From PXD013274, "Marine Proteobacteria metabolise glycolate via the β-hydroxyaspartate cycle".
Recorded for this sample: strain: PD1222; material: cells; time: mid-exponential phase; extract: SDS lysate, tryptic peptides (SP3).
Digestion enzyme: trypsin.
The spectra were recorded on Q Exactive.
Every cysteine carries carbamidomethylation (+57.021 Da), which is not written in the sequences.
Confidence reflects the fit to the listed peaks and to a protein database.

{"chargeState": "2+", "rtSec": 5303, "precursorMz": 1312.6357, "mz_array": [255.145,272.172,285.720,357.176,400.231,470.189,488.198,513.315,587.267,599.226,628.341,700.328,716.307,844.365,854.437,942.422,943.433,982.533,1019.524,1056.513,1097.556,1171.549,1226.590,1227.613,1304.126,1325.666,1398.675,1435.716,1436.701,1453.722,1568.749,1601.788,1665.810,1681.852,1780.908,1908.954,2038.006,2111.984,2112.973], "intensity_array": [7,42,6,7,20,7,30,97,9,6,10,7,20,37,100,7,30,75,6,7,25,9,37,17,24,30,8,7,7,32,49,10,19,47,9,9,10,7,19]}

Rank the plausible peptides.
{"VSDADVEQVIDQVEDKPEDLQPR": "99%"}

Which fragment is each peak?
y(2) = 272.172, y(3) = 400.231, y(4) = 513.315, y(5) = 628.341, y(7) = 854.437, y(8) = 982.533, y(9) = 1097.556, y(10) = 1226.590, y(11) = 1325.666, y(12) = 1453.722, y(13) = 1568.749, y(14) = 1681.852, y(15) = 1780.908, y(16) = 1908.954, y(17) = 2038.006, b(5) = 488.198, b(6) = 587.267, b(7) = 716.307, b(8) = 844.365, b(9) = 943.433, b(10) = 1056.513, b(11) = 1171.549, b(13) = 1398.675, b(19) = 2111.984, y(2)-NH3 = 255.145, y(12)-H2O = 1435.716, y(12)-NH3 = 1436.701, b(5)-H2O = 470.189, precursor-NH3²⁺ = 1304.126, int(VEQ) = 357.176